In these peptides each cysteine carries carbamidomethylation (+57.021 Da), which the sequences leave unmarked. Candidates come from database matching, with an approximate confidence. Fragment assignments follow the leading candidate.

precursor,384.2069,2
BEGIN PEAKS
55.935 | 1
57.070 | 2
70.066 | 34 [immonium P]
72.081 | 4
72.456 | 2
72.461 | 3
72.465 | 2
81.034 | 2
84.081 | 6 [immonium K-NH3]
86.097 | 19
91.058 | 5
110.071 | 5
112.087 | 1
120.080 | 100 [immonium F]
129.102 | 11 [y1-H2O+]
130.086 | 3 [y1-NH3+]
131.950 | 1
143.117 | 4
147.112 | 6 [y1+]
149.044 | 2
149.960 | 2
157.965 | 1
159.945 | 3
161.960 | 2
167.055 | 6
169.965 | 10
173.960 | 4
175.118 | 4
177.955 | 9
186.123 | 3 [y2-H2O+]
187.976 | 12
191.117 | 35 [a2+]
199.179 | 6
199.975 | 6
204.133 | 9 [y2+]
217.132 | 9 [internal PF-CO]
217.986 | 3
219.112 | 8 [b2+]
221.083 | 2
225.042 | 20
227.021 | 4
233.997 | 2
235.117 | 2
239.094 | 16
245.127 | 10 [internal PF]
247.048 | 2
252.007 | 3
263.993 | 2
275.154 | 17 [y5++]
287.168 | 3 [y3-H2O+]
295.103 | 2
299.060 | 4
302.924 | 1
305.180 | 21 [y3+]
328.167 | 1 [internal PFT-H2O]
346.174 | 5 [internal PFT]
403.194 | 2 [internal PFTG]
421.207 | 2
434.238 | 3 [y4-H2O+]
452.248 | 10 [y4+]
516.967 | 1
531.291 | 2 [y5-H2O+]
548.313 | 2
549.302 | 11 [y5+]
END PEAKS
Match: FAPFTGK [confident]
Mods: none
Calculated monoisotopic mass: 766.4014 Da
Precursor mass error: -2.8 ppm
Intensity explained: 62%
Protein: Putative NiFe hydrogenase large subunit (NITMOv2_1640, A0A088NAA0)
Observed mass: 766.399 Da

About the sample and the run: The sample under study is from Nitrospira moscoviensis. The digest was prepared with trypsin. Mass spectrometer used: Q Exactive.